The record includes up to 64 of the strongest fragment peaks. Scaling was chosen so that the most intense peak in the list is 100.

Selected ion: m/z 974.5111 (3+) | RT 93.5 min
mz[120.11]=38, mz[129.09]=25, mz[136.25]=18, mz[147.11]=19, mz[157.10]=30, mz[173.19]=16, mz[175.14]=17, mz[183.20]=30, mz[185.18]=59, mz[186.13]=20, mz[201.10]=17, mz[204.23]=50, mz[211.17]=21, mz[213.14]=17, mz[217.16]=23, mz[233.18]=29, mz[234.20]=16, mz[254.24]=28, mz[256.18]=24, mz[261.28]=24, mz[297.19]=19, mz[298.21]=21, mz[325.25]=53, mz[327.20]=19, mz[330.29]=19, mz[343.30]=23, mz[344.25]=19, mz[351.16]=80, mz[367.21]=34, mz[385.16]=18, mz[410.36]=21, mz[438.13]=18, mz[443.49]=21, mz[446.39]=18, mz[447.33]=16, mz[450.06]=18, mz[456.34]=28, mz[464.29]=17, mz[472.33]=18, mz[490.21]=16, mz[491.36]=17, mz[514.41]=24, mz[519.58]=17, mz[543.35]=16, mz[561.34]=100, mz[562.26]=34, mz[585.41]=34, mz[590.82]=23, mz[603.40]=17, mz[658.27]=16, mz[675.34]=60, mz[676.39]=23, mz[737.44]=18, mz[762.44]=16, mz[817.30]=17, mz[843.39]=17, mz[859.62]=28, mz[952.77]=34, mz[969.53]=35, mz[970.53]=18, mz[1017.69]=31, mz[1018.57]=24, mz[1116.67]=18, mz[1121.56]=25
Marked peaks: {"y5": 561.34, "y3": 351.16, "y6": 675.34, "b2": 185.18, "b4-H2O": 325.25, "y2": 204.23, "imm. F": 120.11, "y18²⁺": 952.77, "y5+i": 562.26, "b6-H2O": 585.41, "b10": 1017.69, "a2": 157.10, "b5": 456.34, "y8": 859.62, "y10": 1121.56, "b10+i": 1018.57, "b3": 256.18, "b4": 343.30, "y6+i": 676.39, "y1": 147.11, "y4-H2O": 446.39, "y4": 464.29, "b6": 603.40, "y5-H2O": 543.35}
What it could be:
1. LAASLFASK(cam)APQATGESLDM(ox)AINPIFGK, 70%
Neutral mass: 2920.511 Da

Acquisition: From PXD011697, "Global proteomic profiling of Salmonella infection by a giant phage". The sample was obtained from Salmonella phage SPN3US. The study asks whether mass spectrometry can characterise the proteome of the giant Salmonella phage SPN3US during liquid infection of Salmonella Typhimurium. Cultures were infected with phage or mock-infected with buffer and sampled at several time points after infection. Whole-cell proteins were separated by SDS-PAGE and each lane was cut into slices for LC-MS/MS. Proteolytic enzyme: trypsin. Instrument: Orbitrap Fusion Lumos. Low-resolution MS/MS; allow 0.5 m/z on fragment masses.